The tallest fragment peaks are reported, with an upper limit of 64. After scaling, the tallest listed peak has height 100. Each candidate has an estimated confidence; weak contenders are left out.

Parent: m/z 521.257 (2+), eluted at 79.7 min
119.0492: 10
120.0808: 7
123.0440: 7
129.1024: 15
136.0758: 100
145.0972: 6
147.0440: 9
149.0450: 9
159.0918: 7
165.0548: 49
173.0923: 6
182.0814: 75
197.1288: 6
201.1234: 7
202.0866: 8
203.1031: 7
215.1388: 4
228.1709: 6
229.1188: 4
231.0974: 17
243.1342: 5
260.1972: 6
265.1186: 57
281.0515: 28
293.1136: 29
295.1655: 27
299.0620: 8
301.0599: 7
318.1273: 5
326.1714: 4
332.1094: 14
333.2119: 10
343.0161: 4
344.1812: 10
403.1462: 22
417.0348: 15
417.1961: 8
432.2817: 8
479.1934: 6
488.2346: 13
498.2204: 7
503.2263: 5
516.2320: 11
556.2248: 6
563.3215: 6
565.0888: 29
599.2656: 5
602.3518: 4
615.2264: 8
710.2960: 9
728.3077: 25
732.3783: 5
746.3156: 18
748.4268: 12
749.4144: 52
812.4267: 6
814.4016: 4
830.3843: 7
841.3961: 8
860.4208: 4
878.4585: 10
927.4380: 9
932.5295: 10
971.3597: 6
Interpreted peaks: immonium Y (136.0758), immonium W (159.0918), a2 (265.1186), b2 (293.1136), y3 (333.2119), int WMV (417.1961), y4 (432.2817), b3 (479.1934), y5 (563.3215), y6-NH3 (732.3783), y6 (749.4144), y7-H2O (860.4208), y7 (878.4585)
Likeliest peptide: YEWMVKSV - firm
Calculated monoisotopic mass: 1040.5001 Da
Intensity explained: 33%
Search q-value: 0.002
Protein match: Forkhead box protein O1 (FOXO1, Q12778)
Residues: 187-194
Neutral mass: 1040.499 Da

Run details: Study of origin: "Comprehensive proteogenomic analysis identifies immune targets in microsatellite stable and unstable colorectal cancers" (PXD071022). Sample organism: Homo sapiens. Recorded for this sample: material: primary tumor tissue (large intestine); clinical group: mucinous adenocarcinoma; extract: HLA class I peptides (W6/32 immunoprecipitation). The samples were not digested with a protease. Data acquired on Orbitrap Ascend.